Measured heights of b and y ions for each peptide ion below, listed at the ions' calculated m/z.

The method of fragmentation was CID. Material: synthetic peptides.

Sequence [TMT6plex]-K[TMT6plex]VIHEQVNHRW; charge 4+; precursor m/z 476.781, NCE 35
#1 205.097: 7 = y1
#2 249.632: 5 = y3^2
#3 280.481: 1 = y6^3
#4 294.218: 4 = b1^2
#5 306.654: 7 = y4^2
#6 312.885: 16 = b4^3
#7 323.495: 2 = y7^3
#8 343.752: 9 = b2^2
#9 356.188: 32 = y5^2
#10 361.198: 35 = y2
#11 369.181: 23 = y8^3
#12 398.585: 100 = b6^3
#13 400.294: 40 = b3^2
#14 406.876: 3 = y9^3
#15 420.217: 11 = y6^2
#16 431.608: 34 = b7^3
#17 439.899: 11 = y10^3
#18 468.823: 86 = b4^2
#19 469.622: 36 = b8^3
#20 484.738: 9 = y7^2
#21 498.257: 18 = y3
#22 515.308: 12 = b9^3
#23 533.345: 65 = b5^2
#24 553.268: 9 = y8^2
#25 567.342: 21 = b10^3
#26 587.428: 1 = b1
#27 597.374: 31 = b6^2
#28 609.810: 5 = y9^2
#29 612.300: 58 = y4
#30 646.908: 5 = b7^2
#31 659.344: 5 = y10^2
#32 686.497: 2 = b2
#33 703.930: 10 = b8^2
#34 711.369: 20 = y5
#35 772.459: 1 = b9^2
#36 799.581: 3 = b3
#37 839.427: 5 = y6

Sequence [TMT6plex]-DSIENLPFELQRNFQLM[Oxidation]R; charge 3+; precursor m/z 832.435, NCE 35
#1 345.197: 25 = b1
#2 554.788: 100 = y8^2
#3 674.356: 25 = b4
#4 788.399: 75 = b5
#5 901.483: 75 = b6
#6 911.475: 25 = y14^2
#7 967.004: 25 = b14^2
#8 1031.034: 75 = b15^2
#9 1076.054: 50 = y17^2
#10 1087.576: 50 = b16^2
#11 1161.094: 25 = b17^2

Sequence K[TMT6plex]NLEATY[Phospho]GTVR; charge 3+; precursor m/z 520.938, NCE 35
#1 175.119: 8 = y1
#2 274.187: 9 = y2
#3 293.200: 15 = b3^2
#4 375.235: 5 = y3
#5 388.671: 37 = y6^2
#6 393.240: 31 = b5^2
#7 424.189: 100 = y7^2
#8 432.257: 44 = y4
#9 443.763: 26 = b6^2
#10 472.308: 86 = b2
#11 488.710: 67 = y8^2
#12 545.252: 13 = y9^2
#13 565.278: 36 = b7^2
#14 585.392: 40 = b3
#15 593.789: 5 = b8^2
#16 602.274: 2 = y10^2
#17 644.313: 16 = b9^2
#18 675.286: 38 = y5
#19 693.847: 8 = b10^2
#20 714.435: 79 = b4
#21 776.334: 39 = y6
#22 785.472: 15 = b5
#23 847.371: 37 = y7
#24 886.520: 3 = b6
#25 976.414: 3 = y8

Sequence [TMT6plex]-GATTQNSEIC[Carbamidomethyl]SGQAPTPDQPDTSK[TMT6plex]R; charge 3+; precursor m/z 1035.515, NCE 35
#1 310.208: 2 = y3^2
#2 358.229: 5 = b2
#3 360.732: 59 = y4^2
#4 418.245: 11 = y5^2
#5 459.276: 9 = b3
#6 466.772: 22 = y6^2
#7 530.801: 100 = y7^2
#8 532.377: 6 = y2
#9 560.324: 9 = b4
#10 588.315: 2 = y8^2
#11 619.409: 6 = y3
#12 636.841: 55 = y9^2
#13 687.365: 6 = y10^2
#14 688.383: 18 = b5
#15 720.457: 26 = y4
#16 735.891: 71 = y11^2
#17 771.410: 34 = y12^2
#18 802.426: 20 = b6
#19 835.484: 7 = y5
#20 863.950: 13 = y14^2
#21 889.458: 15 = b7
#22 907.466: 16 = y15^2
#23 932.536: 29 = y6
#24 987.481: 15 = y16^2
#25 1018.500: 48 = b8
#26 1044.023: 7 = y17^2
#27 1060.595: 24 = y7
#28 1108.544: 4 = y18^2
#29 1131.584: 48 = b9
#30 1152.060: 6 = y19^2
#31 1175.622: 5 = y8
#32 1209.082: 6 = y20^2
#33 1272.675: 32 = y9
#34 1273.111: 28 = y21^2
#35 1291.615: 16 = b10
#36 1323.635: 6 = y22^2
#37 1373.722: 10 = y10
#38 1374.159: 13 = y23^2
#39 1378.647: 9 = b11
#40 1409.677: 7 = y24^2
#41 1435.668: 11 = b12
#42 1465.714: 29 = b24^2
#43 1470.775: 63 = y11
#44 1541.812: 11 = y12
#45 1563.727: 22 = b13
#46 1634.764: 37 = b14
#47 1726.892: 1 = y14
#48 1832.865: 12 = b16
#49 1973.955: 2 = y16

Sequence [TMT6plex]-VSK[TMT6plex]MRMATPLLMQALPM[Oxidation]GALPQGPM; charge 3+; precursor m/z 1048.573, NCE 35
#1 529.244: 18 = y5
#2 642.328: 2 = y6
#3 682.401: 3 = b8^2
#4 773.529: 1 = b3
#5 787.470: 4 = b10^2
#6 844.012: 6 = b11^2
#7 909.532: 7 = b12^2
#8 917.422: 3 = y9
#9 973.561: 18 = b13^2
#10 1009.080: 27 = b14^2
#11 1014.475: 17 = y10
#12 1065.622: 40 = b15^2
#13 1127.559: 2 = y11
#14 1187.666: 4 = b17^2
#15 1216.177: 2 = b18^2
#16 1251.695: 24 = b19^2
#17 1262.748: 1 = b7
#18 1308.237: 100 = b20^2
#19 1420.793: 8 = b22^2
#20 1449.304: 8 = b23^2

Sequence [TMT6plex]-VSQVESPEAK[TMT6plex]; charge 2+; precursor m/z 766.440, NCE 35
#1 329.239: 32 = b1
#2 376.276: 44 = y1
#3 416.271: 26 = b2
#4 447.313: 73 = y2
#5 544.329: 67 = b3
#6 558.809: 3 = y8^2
#7 576.355: 19 = y3
#8 602.325: 5 = y9^2
#9 643.398: 69 = b4
#10 673.408: 100 = y4
#11 760.440: 37 = y5
#12 772.440: 32 = b5
#13 859.472: 68 = b6
#14 889.483: 67 = y6
#15 956.525: 2 = b7
#16 988.551: 48 = y7
#17 1085.568: 40 = b8
#18 1116.610: 12 = y8
#19 1156.605: 24 = b9
#20 1203.642: 58 = y9

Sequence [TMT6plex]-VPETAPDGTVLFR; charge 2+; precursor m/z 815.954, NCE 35
#1 329.239: 36 = b1
#2 555.334: 8 = b3
#3 651.838: 3 = y12^2
#4 656.382: 5 = b4
#5 692.409: 63 = y6
#6 727.419: 10 = b5
#7 807.436: 4 = y7
#8 904.489: 15 = y8
#9 939.498: 35 = b7
#10 975.526: 5 = y9
#11 1076.573: 13 = y10
#12 1097.568: 1 = b9
#13 1196.636: 2 = b10
#14 1205.616: 2 = y11
#15 1302.669: 100 = y12
#16 1309.720: 2 = b11
#17 1456.788: 2 = b12

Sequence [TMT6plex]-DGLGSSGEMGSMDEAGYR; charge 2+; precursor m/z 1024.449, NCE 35
#1 345.197: 33 = b1
#2 402.219: 15 = b2
#3 466.241: 38 = y4
#4 493.206: 1 = y9^2
#5 515.303: 24 = b3
#6 558.726: 2 = y10^2
#7 572.324: 16 = b4
#8 595.283: 89 = y5
#9 623.247: 3 = y11^2
#10 651.758: 6 = y12^2
#11 659.356: 16 = b5
#12 710.310: 9 = y6
#13 746.388: 10 = b6
#14 803.410: 18 = b7
#15 823.843: 2 = y16^2
#16 841.351: 4 = y7
#17 852.354: 7 = y17^2
#18 928.383: 16 = y8
#19 932.452: 67 = b8
#20 985.404: 42 = y9
#21 1063.493: 26 = b9
#22 1116.445: 47 = y10
#23 1120.514: 15 = b10
#24 1207.546: 10 = b11
#25 1245.487: 7 = y11
#26 1302.509: 19 = y12
#27 1338.587: 7 = b12
#28 1389.541: 23 = y13
#29 1453.614: 100 = b13
#30 1476.573: 15 = y14
#31 1533.594: 32 = y15
#32 1582.656: 21 = b14
#33 1646.678: 4 = y16
#34 1653.693: 10 = b15
#35 1703.700: 52 = y17
#36 1710.715: 4 = b16
#37 1873.778: 11 = b17

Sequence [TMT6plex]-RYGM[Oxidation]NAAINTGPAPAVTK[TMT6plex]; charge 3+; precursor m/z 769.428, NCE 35
#1 372.744: 23 = y5^2
#2 376.276: 9 = y1
#3 377.199: 1 = b4^2
#4 456.789: 7 = y7^2
#5 469.739: 3 = b6^2
#6 477.323: 29 = y2
#7 485.300: 4 = y8^2
#8 505.258: 7 = b7^2
#9 535.824: 4 = y9^2
#10 561.800: 7 = b8^2
#11 576.392: 23 = y3
#12 592.845: 1 = y10^2
#13 618.821: 12 = b9^2
#14 647.429: 19 = y4
#15 649.388: 1 = y11^2
#16 669.345: 14 = b10^2
#17 697.856: 38 = b11^2
#18 744.482: 100 = y5
#19 746.382: 13 = b12^2
#20 781.901: 43 = b13^2
#21 815.519: 9 = y6
#22 830.427: 3 = b14^2
#23 865.946: 17 = b15^2
#24 867.434: 4 = b5
#25 912.572: 38 = y7
#26 915.480: 16 = b16^2
#27 938.472: 1 = b6
#28 966.004: 4 = b17^2
#29 969.593: 22 = y8
#30 1009.509: 6 = b7
#31 1070.641: 7 = y9
#32 1122.593: 9 = b8
#33 1184.684: 7 = y10
#34 1236.636: 6 = b9
#35 1337.683: 4 = b10
#36 1394.705: 9 = b11
#37 1562.795: 4 = b13

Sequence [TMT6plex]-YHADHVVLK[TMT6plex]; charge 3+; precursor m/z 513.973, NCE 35
#1 358.682: 4 = b4^2
#2 376.276: 25 = y1
#3 393.234: 3 = b1
#4 412.781: 33 = y5^2
#5 427.211: 100 = b5^2
#6 470.295: 2 = y6^2
#7 476.746: 88 = b6^2
#8 489.360: 45 = y2
#9 505.813: 4 = y7^2
#10 526.280: 31 = b7^2
#11 530.292: 3 = b2
#12 574.343: 2 = y8^2
#13 582.822: 16 = b8^2
#14 588.428: 78 = y3
#15 601.330: 4 = b3
#16 687.497: 15 = y4
#17 716.357: 17 = b4
#18 853.415: 4 = b5

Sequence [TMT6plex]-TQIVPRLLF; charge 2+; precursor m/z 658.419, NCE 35
#1 279.170: 3 = y2
#2 331.218: 16 = b1
#3 459.276: 28 = b2
#4 462.795: 78 = b6^2
#5 493.313: 1 = y8^2
#6 519.337: 41 = b7^2
#7 548.355: 3 = y4
#8 572.361: 51 = b3
#9 575.879: 65 = b8^2
#10 645.408: 36 = y5
#11 671.429: 100 = b4
#12 744.477: 29 = y6
#13 768.482: 2 = b5
#14 857.561: 27 = y7
#15 924.583: 1 = b6
#16 985.619: 32 = y8
#17 1037.667: 1 = b7

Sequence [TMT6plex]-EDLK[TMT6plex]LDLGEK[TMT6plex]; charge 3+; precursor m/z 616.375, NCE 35
#1 359.213: 4 = b1
#2 376.276: 10 = y1
#3 472.794: 9 = b4^2
#4 474.240: 23 = b2
#5 505.318: 3 = y2
#6 529.337: 9 = b5^2
#7 562.340: 10 = y3
#8 587.324: 100 = b3
#9 630.900: 3 = y7^2
#10 643.392: 6 = b7^2
#11 671.903: 2 = b8^2
#12 675.424: 57 = y4
#13 687.442: 28 = y8^2
#14 736.424: 7 = b9^2
#15 744.956: 10 = y9^2
#16 790.451: 5 = y5
#17 903.535: 5 = y6

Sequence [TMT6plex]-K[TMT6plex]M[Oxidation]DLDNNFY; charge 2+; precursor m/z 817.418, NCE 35
#1 539.304: 17 = b5^2
#2 587.428: 3 = b1
#3 596.326: 2 = b6^2
#4 653.347: 14 = b7^2
#5 672.262: 1 = y5
#6 726.881: 19 = b8^2
#7 785.346: 100 = y6
#8 849.490: 6 = b3
#9 962.575: 1 = b4
#10 1077.601: 3 = b5